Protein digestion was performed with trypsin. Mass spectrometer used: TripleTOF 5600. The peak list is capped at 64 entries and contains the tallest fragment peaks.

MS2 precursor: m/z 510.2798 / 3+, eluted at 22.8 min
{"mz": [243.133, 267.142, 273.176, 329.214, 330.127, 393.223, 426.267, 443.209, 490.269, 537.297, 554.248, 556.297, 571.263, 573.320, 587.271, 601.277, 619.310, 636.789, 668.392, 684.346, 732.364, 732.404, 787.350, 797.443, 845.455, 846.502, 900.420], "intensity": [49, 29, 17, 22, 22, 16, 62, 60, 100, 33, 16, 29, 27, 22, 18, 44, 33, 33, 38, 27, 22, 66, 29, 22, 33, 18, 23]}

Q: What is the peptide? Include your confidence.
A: LEEALQILEPM(+15.99)VK
Est. probability: 99%

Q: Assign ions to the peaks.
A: 393.223 -> y3, 490.269 -> y4, 619.310 -> y5, 732.404 -> y6, 845.455 -> y7, 243.133 -> b2, 443.209 -> b4, 556.297 -> b5, 684.346 -> b6, 797.443 -> b7, 329.214 -> y3-CH4SO, 426.267 -> y4-CH4SO, 668.392 -> y6-CH4SO, 330.127 -> internal-EEA

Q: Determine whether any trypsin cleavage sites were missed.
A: Count: 0.

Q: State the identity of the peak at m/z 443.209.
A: That's b4 at m/z 443.209, in other words the first 4 residues (LEEA), charge 1+.

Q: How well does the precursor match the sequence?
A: The calculated m/z equals 510.2812; accordingly, the error equals -2.8 ppm.